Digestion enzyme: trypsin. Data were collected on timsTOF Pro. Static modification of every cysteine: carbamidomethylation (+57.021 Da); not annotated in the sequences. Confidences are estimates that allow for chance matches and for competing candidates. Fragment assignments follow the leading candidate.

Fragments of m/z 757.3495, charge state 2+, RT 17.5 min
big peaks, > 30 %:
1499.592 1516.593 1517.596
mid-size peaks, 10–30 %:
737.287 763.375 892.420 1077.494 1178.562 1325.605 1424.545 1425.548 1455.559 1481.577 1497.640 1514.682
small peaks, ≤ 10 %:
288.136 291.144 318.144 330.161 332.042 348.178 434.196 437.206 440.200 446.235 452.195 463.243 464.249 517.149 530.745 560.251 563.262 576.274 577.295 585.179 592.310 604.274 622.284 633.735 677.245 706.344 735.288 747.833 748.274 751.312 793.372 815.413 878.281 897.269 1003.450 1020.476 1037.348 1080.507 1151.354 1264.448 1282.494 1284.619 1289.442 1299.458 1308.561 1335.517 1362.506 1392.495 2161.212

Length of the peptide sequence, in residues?
The peptide is 14 residues long.

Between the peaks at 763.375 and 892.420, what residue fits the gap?
The spacing comes out at 129.045. That corresponds to glutamate (E), residue mass 129.043.

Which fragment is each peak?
[(464.249, "y4+"), (592.310, "y5+"), (706.344, "y6+"), (763.375, "y7+"), (892.420, "y8+"), (1020.476, "y9+"), (1077.494, "y10+"), (1178.562, "y11+"), (1325.605, "y12+"), (437.206, "b4+"), (622.284, "b6+"), (751.312, "b7+"), (1003.450, "y9-NH3+"), (530.745, "y10-NH3++"), (1308.561, "y12-NH3+"), (318.144, "b3-H2O+"), (604.274, "b6-H2O+")]

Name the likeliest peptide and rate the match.
STFTGQEGNQGPYK
Assignment confidence: firm
Lower-ranked matches: none